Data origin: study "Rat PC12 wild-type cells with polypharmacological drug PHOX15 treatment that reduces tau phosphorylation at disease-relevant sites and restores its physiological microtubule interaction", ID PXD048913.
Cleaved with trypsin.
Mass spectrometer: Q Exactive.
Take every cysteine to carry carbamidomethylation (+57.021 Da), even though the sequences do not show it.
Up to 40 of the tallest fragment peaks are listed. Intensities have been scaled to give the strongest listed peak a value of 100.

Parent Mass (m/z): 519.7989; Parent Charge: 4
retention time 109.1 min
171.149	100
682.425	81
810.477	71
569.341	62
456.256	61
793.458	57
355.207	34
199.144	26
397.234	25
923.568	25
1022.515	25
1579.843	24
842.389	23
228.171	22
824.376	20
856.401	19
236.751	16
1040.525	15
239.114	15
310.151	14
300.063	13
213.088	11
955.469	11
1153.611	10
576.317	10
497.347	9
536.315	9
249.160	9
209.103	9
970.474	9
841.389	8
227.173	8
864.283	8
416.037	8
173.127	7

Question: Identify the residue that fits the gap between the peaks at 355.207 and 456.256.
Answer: It works out to 101.049, which fits threonine (T) (residue mass 101.048).

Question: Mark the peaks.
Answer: 355.207 [y3] | 456.256 [y4] | 569.341 [y5] | 682.425 [y6] | 810.477 [y7] | 923.568 [y8] | 1579.843 [y14] | 199.144 [b2] | 497.347 [b5] | 1040.525 [b10] | 1153.611 [b11] | 793.458 [y7-NH3] | 397.234 [y7-NH3(2+)] | 1022.515 [b10-H2O] | 171.149 [a2] | 209.103 [int(HA)] | 213.088 [int(PD)] | 228.171 [int(VK)] | 239.114 [int(TH)] | 310.151 [int(THA)]

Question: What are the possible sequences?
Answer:
#1 VVVKAPDEDSLIQLLTHAK [high]

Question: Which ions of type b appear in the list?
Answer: b2, b5, b10 and b11.

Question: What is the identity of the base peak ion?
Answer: m/z 171.149 is due to a2, that is, the first 2 residues (VV), charge 1+, minus CO.

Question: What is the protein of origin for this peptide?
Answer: Peptidyl-tRNA hydrolase 2, mitochondrial (Ptrh2, F6S1A7), residues 118 to 136.

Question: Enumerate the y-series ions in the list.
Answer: y3, y4, y5, y6, y7, y8 and y14.